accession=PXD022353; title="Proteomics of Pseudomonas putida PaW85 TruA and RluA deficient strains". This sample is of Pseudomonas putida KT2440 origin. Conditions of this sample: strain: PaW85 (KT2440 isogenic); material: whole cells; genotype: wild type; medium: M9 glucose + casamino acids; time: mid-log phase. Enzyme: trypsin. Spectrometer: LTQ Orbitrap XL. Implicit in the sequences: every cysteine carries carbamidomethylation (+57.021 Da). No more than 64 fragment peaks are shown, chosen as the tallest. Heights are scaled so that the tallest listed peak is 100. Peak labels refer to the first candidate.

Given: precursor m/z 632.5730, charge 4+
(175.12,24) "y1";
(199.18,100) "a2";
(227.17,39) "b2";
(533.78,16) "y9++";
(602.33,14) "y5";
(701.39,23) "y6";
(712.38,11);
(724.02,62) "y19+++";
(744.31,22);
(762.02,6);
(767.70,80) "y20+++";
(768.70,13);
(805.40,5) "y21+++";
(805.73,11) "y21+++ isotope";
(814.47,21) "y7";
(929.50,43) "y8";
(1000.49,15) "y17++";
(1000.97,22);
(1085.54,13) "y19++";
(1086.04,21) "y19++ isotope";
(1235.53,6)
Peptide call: ILMGLNDSNREAFHDLVNALER - 90%
Theoretical neutral mass: 2526.2649 Da
Precursor mass error: -0.8 ppm
Backbone bonds with an ion: 10 of 21
Precursor neutral mass: 2526.263 Da
Residues the ladder does not order: G4-L5, N6-F13, N18-E21